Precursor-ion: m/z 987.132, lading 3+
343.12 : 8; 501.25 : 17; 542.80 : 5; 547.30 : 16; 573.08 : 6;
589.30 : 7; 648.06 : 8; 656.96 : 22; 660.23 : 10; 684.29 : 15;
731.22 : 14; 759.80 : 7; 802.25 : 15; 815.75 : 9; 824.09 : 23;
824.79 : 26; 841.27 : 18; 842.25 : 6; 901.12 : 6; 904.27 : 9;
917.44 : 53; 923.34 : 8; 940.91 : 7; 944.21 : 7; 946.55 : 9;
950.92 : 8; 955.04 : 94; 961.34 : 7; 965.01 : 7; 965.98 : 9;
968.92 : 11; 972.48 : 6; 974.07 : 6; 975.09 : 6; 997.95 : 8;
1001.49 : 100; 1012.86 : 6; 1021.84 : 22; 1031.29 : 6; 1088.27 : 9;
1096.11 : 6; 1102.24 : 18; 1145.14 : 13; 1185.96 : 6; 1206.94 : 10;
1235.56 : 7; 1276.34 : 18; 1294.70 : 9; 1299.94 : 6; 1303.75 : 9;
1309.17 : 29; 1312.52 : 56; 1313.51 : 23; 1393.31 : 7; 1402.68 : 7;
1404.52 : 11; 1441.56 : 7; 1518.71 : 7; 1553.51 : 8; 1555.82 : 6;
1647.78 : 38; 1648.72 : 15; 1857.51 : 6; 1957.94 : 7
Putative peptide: [TMT6plex]-TEEAAADGGGGMQNEPLTPGYHGFPAR (99%)
Modified residues: a TMT 6/10/11-plex tag on the N-terminus | Chemical formula: C124[13C]4H192N35[15N]O43S | Share of listed intensity explained: 66% | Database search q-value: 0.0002 | Protein match: Isoform 6 of RNA binding protein fox-1 homolog 2 (RBFOX2, O43251-6) | Protein's organism: Homo sapiens | Observed mass: 2958.374 Da | Order taken from the database: T1-E3, G11-M12, P16-L17, G20-Y21, P25-A26
Assignments: 343.12 = y3, 501.25 = y9 2+, 547.30 = y5, 589.30 = b3, 660.23 = b4, 684.29 = y6, 731.22 = b5, 759.80 = b14 2+, 802.25 = b6, 815.75 = b15-H2O 2+ or b15-NH3 2+, 824.79 = b15 2+, 904.27 = y8, 917.44 = b7, 965.01 = y18 2+, 1001.49 = y9, 1012.86 = y20-H2O 2+, 1021.84 = y20 2+, 1031.29 = b9, 1088.27 = b10, 1102.24 = y10, 1185.96 = y24 2+, 1206.94 = b22 2+, 1235.56 = b23 2+, 1276.34 = b12, 1294.70 = y12-H2O, 1299.94 = b24-H2O 2+, 1309.17 = b24 2+, 1312.52 = y12, 1313.51 = y12 13C, 1393.31 = b26 2+, 1404.52 = b13, 1441.56 = y13, 1518.71 = b14, 1555.82 = y14, 1647.78 = b15, 1648.72 = b15 13C, 1857.51 = b17

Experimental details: The sample was prepared from Homo sapiens. The sample: run type: fraction series; material: hiPSC-derived pancreatic endocrine cells and adult pancreatic islets (mixed in TMT pool); extract: basic pH reversed-phase peptide fraction. The protease used was trypsin. The fragmentation method was CID, and the measurements were made on Orbitrap Fusion. Fragment m/z values are accurate only to about 0.5.